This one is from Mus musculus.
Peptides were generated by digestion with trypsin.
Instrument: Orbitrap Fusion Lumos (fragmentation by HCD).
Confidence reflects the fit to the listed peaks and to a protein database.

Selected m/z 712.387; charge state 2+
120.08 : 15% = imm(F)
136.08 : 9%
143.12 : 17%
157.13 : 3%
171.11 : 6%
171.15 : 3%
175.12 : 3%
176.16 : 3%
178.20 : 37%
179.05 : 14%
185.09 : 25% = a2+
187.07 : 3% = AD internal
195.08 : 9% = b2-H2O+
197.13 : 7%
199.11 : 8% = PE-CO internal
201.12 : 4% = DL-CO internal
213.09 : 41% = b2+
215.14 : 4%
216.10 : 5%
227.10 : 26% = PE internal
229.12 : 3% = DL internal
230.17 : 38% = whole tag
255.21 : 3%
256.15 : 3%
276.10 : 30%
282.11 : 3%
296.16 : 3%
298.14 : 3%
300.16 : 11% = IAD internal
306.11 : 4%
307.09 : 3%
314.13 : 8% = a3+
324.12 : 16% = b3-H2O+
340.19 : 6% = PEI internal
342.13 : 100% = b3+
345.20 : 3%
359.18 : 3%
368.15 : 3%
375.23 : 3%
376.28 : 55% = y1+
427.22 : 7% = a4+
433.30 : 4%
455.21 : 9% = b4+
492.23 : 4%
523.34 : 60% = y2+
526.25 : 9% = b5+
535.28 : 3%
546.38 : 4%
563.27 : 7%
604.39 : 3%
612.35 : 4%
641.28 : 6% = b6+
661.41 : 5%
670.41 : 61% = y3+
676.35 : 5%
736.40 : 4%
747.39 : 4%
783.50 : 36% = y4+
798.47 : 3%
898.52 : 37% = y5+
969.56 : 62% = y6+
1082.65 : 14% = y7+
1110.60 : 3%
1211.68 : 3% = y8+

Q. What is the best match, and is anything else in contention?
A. DPEIADLFFK(+229.16)
Certainty: 99%
Alternatives: none in contention